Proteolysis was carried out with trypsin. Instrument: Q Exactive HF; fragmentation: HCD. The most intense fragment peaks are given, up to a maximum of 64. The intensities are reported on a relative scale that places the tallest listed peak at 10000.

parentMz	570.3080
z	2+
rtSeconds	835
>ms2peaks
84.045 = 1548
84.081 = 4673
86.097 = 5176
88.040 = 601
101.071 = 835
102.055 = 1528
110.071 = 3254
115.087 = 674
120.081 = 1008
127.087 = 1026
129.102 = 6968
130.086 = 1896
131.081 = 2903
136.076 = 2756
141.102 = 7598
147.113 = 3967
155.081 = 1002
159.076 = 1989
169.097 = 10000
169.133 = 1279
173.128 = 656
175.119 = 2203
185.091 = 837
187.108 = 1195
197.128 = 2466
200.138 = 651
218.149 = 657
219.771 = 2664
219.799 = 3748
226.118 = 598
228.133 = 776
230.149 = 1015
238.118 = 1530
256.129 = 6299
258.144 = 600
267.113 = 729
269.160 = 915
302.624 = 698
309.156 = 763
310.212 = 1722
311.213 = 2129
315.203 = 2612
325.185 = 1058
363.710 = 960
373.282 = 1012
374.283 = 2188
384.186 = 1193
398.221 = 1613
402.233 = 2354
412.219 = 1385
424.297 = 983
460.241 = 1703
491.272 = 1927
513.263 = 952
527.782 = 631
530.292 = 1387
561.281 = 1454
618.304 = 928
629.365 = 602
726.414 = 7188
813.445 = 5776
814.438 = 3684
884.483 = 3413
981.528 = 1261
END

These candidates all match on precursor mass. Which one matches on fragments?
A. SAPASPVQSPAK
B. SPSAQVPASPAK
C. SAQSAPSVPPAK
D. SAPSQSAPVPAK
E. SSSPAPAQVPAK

Candidate A: SAPASPVQSPAK.

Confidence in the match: high, 99%
Assigned peaks:
- y(1)+, 147.11
- y(2)+, 218.15
- y(3)+, 315.20
- y(4)+, 402.23
- y(5)+, 530.29
- y(6)+, 629.37
- y(7)+, 726.41
- y(7)++, 363.71
- y(8)+, 813.45
- y(9)+, 884.48
- y(10)+, 981.53
- y(10)++, 491.27
- b(2)+, 159.08
- b(3)+, 256.13
- y(1)-H2O+, 129.10
- y(1)-NH3+, 130.09
- y(2)-H2O+, 200.14
- y(5)-NH3+, 513.26
- y(8)-H2O++, 398.22
- b(3)-H2O+, 238.12
- b(4)-H2O+, 309.16
- a(2)+, 131.08
- a(3)+, 228.13
- internal-PVQ, 325.19
- internal-QSPA, 384.19
- internal-SPVQ, 412.22
- imm(Q-NH3), 84.05
- imm(K-NH3), 84.08
- imm(Q), 101.07